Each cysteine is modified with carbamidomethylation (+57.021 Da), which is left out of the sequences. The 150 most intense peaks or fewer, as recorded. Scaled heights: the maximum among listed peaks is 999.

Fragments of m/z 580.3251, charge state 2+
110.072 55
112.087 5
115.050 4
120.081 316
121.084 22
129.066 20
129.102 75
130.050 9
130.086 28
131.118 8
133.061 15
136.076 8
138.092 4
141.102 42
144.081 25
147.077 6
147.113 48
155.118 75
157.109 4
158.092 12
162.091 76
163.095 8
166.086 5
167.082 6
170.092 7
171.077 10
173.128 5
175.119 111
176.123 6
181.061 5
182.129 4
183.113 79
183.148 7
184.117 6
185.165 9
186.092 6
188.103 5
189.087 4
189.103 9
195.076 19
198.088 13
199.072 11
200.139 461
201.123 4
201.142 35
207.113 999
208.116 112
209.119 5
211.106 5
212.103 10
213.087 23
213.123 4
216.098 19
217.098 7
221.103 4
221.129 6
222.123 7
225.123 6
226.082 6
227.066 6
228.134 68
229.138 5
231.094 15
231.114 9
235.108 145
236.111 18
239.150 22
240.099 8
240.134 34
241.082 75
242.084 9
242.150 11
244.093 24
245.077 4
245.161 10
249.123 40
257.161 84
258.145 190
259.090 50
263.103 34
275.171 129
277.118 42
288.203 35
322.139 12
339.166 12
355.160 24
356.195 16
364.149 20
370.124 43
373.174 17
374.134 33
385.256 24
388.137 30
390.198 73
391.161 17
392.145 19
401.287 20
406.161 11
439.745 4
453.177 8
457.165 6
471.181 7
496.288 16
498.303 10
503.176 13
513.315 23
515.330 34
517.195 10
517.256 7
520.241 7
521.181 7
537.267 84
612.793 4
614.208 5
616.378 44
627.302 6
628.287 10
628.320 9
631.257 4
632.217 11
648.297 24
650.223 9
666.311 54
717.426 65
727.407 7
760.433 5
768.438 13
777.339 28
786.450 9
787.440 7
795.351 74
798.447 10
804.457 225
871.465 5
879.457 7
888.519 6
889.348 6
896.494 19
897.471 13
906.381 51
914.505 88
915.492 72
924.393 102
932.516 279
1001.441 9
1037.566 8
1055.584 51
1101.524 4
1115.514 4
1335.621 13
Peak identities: a2 = 200.139, y8 = 932.516, y7 = 804.457, y1 = 175.119, y8-H2O = 914.505, y8-NH3 = 915.492, b2 = 228.134, y6 = 717.426, y5 = 616.378, y2 = 288.203, a2 iso1 = 201.142, y4 = 515.330, y3 = 401.287, b3 = 356.195, b3-NH3 = 339.166, y1-NH3 = 158.092, y4-NH3 = 498.303, y7-H2O = 786.450, y1 iso1 = 176.123, b2-NH3 = 211.106, immonium R-NH3 = 112.087, b2 iso1 = 229.138, y1-H2O = 157.109
Possible identities: {"NIQSTTNLLR": 0.99}
Modifications: none
Theoretical neutral mass: 1158.6357 Da
Precursor error: -0.0 ppm
Intensity explained: 27%
Backbone bonds with an ion: 8 of 9
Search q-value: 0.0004
Observed mass: 1158.636 Da
Residues whose order the peaks leave open: N1-I2

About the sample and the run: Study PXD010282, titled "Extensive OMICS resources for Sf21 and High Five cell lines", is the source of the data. Species listed for the study: Spodoptera frugiperda and Trichoplusia ni. Experimental condition: strain: Sf21; material: cells; extract: tryptic peptides, high pH reversed-phase prefractionated; method: MaxQuant Andromeda peak list, HCD FTMS. The digestion used trypsin. These are deconvoluted peaks, so an ion of higher charge, the precursor included, can appear at its 1+ m/z.